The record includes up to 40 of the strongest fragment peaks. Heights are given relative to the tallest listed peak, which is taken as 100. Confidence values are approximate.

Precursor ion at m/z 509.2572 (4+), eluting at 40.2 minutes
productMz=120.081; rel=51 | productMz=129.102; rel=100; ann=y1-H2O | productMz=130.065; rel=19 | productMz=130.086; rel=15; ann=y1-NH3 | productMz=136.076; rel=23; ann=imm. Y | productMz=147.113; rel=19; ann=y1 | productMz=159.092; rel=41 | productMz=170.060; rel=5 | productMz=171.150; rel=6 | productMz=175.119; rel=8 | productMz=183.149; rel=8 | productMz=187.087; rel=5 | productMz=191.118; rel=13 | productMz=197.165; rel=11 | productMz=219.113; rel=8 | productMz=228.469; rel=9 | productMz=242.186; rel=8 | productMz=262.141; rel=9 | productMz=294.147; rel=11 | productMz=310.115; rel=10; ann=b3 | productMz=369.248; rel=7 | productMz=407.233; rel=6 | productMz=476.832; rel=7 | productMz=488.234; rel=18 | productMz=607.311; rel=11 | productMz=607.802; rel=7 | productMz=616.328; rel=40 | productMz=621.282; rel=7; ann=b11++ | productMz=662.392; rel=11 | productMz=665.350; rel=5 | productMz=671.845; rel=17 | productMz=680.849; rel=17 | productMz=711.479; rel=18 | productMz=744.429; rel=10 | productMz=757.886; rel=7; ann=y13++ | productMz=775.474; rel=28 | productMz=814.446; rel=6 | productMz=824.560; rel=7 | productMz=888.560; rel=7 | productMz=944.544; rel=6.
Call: DGHPLSPERDHLEGLYAK [weak, 60%]
Precursor neutral mass: 2033.000 Da
Another precursor seems to contribute: KILAAIIM[Oxidation]K (2+), giving b2 = 242.186, y2 = 294.147, y3 = 407.233, y6 = 662.392, y7 = 775.474, y8 = 888.560

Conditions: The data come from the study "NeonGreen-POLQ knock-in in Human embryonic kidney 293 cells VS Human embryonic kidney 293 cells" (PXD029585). Sample from Homo sapiens. Nuclear extracts (5 mg) immunoprecipitated with mNeonGreen-Trap magnetic agarose beads, on-bead trypsin/LysC digestion, C18 StageTip desalting; label-free nanoLC-MS/MS on Orbitrap Exploris 480. Digested with trypsin. Recorded with HCD fragmentation (instrument: Orbitrap Exploris 480).